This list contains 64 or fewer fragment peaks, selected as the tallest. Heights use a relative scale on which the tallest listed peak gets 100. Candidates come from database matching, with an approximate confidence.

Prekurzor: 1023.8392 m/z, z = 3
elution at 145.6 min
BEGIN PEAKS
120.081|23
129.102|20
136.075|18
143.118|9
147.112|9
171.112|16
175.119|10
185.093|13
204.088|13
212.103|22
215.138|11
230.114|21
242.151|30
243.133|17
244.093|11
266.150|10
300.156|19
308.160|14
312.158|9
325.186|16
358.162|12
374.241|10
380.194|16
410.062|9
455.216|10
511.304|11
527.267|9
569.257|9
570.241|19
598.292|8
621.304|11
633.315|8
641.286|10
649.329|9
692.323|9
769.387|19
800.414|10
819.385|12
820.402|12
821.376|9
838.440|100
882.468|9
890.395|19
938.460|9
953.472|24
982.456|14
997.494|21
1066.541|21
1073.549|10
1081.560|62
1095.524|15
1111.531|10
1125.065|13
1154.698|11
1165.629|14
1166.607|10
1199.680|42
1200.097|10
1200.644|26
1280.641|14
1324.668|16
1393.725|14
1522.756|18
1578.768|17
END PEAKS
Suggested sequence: QTLEDAYSPPANFLEIDVLDPETHGVAK
Match confidence: fairly high
Modified residues: none; Theoretical neutral mass: 3068.4979 Da; Precursor mass error: -0.7 ppm; Cleavages seen: 13 of 27; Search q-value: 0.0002; Precursor neutral mass: 3068.496 Da; Order not fixed by the main ion series: Q1-T2, L3-Y7, P9-L14, P21-T23, G25-A27
Peaks accounted for: y8 = 838.44, y20++ = 1081.56, y9 = 953.47, immonium F = 120.08, b2-H2O = 212.10, y10 = 1066.54, b2 = 230.11, y1-H2O = 129.10, b5-NH3 = 570.24, b8-H2O = 890.40, immonium Y = 136.08, y14 = 1522.76, int LE = 243.13, int VA = 171.11, b3-H2O = 325.19, int PPAN = 380.19, y11 = 1165.63, y13 = 1393.73, y12 = 1280.64, y21++ = 1125.07, int SP = 185.09, int LED = 358.16, y5 = 511.30, int TL = 215.14, b4-NH3 = 455.22, y4 = 374.24, int PPA = 266.15, b6-NH3 = 641.29, b7 = 821.38, b5-H2O = 569.26, y1 = 147.11, int VA-CO = 143.12

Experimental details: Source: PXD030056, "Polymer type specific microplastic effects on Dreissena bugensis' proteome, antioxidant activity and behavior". Species sampled: Dreissena rostriformis bugensis. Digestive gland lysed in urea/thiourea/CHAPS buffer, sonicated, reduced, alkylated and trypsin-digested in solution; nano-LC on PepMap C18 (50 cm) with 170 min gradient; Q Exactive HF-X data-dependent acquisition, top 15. Recorded for this sample: material: digestive gland. Protease for the digest: trypsin. The experiment used Q Exactive HF-X as its mass spectrometer.